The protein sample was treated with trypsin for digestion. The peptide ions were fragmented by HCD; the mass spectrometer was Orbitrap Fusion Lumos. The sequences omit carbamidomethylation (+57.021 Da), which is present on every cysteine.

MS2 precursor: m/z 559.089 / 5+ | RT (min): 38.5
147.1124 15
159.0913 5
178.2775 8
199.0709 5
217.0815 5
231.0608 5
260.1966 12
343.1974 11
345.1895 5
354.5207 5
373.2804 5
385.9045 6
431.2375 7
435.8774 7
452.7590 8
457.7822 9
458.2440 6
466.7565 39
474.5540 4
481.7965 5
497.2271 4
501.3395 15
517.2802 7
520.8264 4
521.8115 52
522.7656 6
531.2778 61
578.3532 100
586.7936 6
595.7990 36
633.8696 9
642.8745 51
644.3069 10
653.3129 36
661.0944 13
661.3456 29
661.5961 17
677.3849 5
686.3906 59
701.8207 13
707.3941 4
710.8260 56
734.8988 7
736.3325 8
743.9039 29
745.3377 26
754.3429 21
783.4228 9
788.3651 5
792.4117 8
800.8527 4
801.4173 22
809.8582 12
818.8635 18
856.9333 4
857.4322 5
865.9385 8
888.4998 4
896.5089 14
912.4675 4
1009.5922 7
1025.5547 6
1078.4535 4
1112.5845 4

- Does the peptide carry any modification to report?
  No modification to report.

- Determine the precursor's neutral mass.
  Using (m/z − 1.00728) × 5, the mass is 2790.409 Da.

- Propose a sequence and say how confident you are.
  * KVDHRAPGAEEDDSELQRAWGALIK | confident

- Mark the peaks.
  147.1124 is y1, 159.0913 is immonium W, 199.0709 is int(SE-H2O), 217.0815 is int(SE), 231.0608 is int(DD), 260.1966 is y2, 343.1974 is b3, 354.5207 is b10^3, 373.2804 is y3, 385.9045 is y10^3, 431.2375 is b8^2, 435.8774 is b12^3, 457.7822 is y8^2, 458.2440 is b9-NH3^2, 466.7565 is b9^2, 501.3395 is y5, 521.8115 is y9^2, 522.7656 is b10-NH3^2, 531.2778 is b10^2, 578.3532 is y10^2, 586.7936 is b11-H2O^2, 595.7990 is b11^2, 633.8696 is y11-H2O^2, 642.8745 is y11^2, 644.3069 is b12-H2O^2, 653.3129 is b12^2, 677.3849 is y12-H2O^2, 686.3906 is y12^2, 701.8207 is b13-H2O^2, 707.3941 is b6, 710.8260 is b13^2, 734.8988 is y13-H2O^2, 743.9039 is y13^2, 745.3377 is b14-H2O^2, 754.3429 is b14^2, 792.4117 is y14-H2O^2, 801.4173 is y14^2, 809.8582 is b15-H2O^2, 818.8635 is b15^2, 856.9333 is y15-H2O^2, 857.4322 is y15-NH3^2, 865.9385 is y15^2

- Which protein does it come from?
  Nuclear cap-binding protein subunit 3 (NCBP3, Q53F19, Homo sapiens), residues 562 to 586.

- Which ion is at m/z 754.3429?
  For m/z 754.3429, the assignment is b14^2: the first 14 residues (KVDHRAPGAEEDDS), charge 2+.

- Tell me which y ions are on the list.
  y1, y2, y3, y5, y8, y9, y10, y11, y12, y13, y14 and y15.

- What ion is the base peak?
  Ion y10^2 is the peak at m/z 578.3532: the last 10 residues (LQRAWGALIK), charge 2+.